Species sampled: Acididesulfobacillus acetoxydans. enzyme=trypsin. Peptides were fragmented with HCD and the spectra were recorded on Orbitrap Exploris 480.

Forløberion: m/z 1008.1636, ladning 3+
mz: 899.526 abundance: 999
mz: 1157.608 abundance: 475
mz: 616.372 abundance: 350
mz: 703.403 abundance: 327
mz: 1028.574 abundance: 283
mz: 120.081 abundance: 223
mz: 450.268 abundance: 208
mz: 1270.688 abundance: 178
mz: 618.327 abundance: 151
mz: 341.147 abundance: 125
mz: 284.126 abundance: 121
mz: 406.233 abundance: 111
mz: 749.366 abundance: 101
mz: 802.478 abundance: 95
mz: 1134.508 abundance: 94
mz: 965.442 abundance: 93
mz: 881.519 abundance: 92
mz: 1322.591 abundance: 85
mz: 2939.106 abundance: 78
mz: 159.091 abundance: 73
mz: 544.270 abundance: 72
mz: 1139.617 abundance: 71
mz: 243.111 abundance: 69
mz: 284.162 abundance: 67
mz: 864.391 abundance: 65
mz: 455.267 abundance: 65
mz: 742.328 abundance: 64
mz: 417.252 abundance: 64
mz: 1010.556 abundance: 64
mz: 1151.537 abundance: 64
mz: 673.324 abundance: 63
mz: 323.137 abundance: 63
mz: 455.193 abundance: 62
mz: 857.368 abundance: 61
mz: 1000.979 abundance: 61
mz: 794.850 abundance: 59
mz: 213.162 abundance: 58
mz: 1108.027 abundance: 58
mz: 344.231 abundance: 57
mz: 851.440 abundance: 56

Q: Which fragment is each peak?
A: y(4) = 406.233 | y(6) +PI = 616.372 | y(7) +S = 703.403 | y(8) +V = 802.478 | y(9) +P = 899.526 | y(9)++ = 450.268 | y(10) +E = 1028.574 | y(11) +E = 1157.608 | y(12) +L = 1270.688 | b(2) +VL = 213.162 | b(4) +NQ = 455.267 | b(5) +Y = 618.327 | b(6) +M = 749.366 | b(7) +D = 864.391 | b(8) +T = 965.442 | b(9) +W = 1151.537 | b(11) +NG = 1322.591 | y(9)-H2O = 881.519 | y(10)-H2O = 1010.556 | y(11)-H2O = 1139.617 | b(9)-NH3 = 1134.508 | int. NQ = 243.111 | int. PAD = 284.126 | int. PVS = 284.162 | int. GPAD = 341.147 | int. PADFLE = 673.324 | immonium F = 120.081 | immonium W = 159.091

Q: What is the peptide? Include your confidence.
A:
1. VLNQYMDTWNGPADFLEEPVSPITGTK - 99%

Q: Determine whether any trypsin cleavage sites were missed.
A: None were missed.

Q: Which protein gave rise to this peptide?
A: 4Fe-4S ferredoxin, iron-sulphur binding, conserved site (DEACI_0673, A0A8S0WLJ0), residues 332 to 358.

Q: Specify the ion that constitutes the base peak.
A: The identity of the m/z 899.526 peak is y(9): the last 9 residues (PVSPITGTK), charge 1+.